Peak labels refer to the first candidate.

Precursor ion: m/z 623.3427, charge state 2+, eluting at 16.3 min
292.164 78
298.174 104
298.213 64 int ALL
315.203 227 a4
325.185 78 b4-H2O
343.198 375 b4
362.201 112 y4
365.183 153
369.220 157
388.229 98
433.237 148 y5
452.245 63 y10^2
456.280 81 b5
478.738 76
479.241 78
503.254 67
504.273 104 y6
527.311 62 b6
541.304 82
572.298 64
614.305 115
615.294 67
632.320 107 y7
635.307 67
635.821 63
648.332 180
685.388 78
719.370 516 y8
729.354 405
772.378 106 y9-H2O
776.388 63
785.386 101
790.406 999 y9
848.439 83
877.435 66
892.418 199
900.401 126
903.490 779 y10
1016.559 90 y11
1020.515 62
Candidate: SAALLASQAAGASK [0.99]
Modifications: none | Calculated mass: 1244.6725 Da | Precursor mass error: -1.3 ppm | Intensity explained: 60% | Backbone bonds with an ion: 8 of 13 | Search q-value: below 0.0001 | Taxon: Myxococcus xanthus | Measured neutral mass: 1244.671 Da | Order taken from the database: S1-A3, G11-K14

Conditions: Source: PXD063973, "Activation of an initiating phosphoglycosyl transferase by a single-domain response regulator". The biological source of the sample is Myxococcus xanthus DK 1622. Cells grown exponentially in 1% CTT broth; whole-cell SLS lysis, trypsin digest and DIA, or biotin labelling, streptavidin pull-down and on-bead digest with DDA; nanoLC C18, Orbitrap Exploris 480, HCD. Recorded for this sample: strain: DK1622 background; material: cells. Digestion protease: trypsin. MS instrument: Orbitrap Exploris 480 | fragmentation: HCD.